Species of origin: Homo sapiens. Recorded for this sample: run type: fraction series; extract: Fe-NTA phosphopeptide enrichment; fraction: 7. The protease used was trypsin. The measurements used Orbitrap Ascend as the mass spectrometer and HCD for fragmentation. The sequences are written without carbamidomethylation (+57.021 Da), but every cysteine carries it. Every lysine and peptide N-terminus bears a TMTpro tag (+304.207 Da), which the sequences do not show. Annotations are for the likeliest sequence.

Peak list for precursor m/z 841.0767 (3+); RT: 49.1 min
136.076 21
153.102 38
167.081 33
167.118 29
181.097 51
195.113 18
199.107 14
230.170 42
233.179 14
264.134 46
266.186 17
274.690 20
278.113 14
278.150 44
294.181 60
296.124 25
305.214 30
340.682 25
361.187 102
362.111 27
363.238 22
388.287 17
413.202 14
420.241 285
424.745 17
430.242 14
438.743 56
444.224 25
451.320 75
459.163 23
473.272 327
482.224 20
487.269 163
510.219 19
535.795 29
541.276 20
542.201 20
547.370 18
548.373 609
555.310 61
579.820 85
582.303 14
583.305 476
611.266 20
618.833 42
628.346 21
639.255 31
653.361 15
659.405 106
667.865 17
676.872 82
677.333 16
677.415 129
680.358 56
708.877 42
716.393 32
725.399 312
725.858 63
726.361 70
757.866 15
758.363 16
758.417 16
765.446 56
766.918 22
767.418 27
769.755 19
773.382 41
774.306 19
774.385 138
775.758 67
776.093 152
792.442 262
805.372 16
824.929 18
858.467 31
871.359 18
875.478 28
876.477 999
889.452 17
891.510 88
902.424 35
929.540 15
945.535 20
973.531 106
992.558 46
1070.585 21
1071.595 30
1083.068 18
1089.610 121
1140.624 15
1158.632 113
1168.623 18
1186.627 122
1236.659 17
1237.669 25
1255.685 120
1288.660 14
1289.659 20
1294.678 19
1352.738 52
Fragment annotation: 451.320 = y1 | 548.373 = y2 | 274.690 = y2++ | 677.415 = y3 | 792.442 = y4 | 891.510 = y5 | 992.558 = y6 | 1089.610 = y7 | 677.333 = y9++ | 725.858 = y10++ | 774.385 = y11++ | 420.241 = b1 | 583.305 = b2 | 680.358 = b3 | 659.405 = y3-H2O | 1071.595 = y7-H2O | 1158.632 = y8-H3PO4 | 579.820 = y8-H3PO4++ | 1255.685 = y9-H3PO4 | 628.346 = y9-H3PO4++ | 1352.738 = y10-H3PO4 | 676.872 = y10-H3PO4++ | 725.399 = y11-H3PO4++ | 876.477 = b5-H3PO4 | 973.531 = b6-H3PO4 | 1070.585 = b7-H3PO4 | 555.310 = a2 | 167.118 = internal PP-CO | 181.097 = internal PT-H2O | 195.113 = internal PP | 199.107 = internal PT | 362.111 = internal PPS[+79.9663] | 413.202 = internal PTVD | 459.163 = internal PPPS[+79.9663] | 136.076 = Imm-Y | 305.214 = cleaved tag | 726.361 = y10++ iso1
ID: DYPLT[+79.9663]PPPS[+79.9663]PTVDEPK
Confidence: firm
Modified residues: phosphorylation on T5 and phosphorylation on S9
Theoretical neutral mass: 2520.2087 Da
Source protein: Intermembrane lipid transfer protein VPS13D (VPS13D, Q5THJ4)
Protein positions: 1757-1772
Measured neutral mass: 2520.208 Da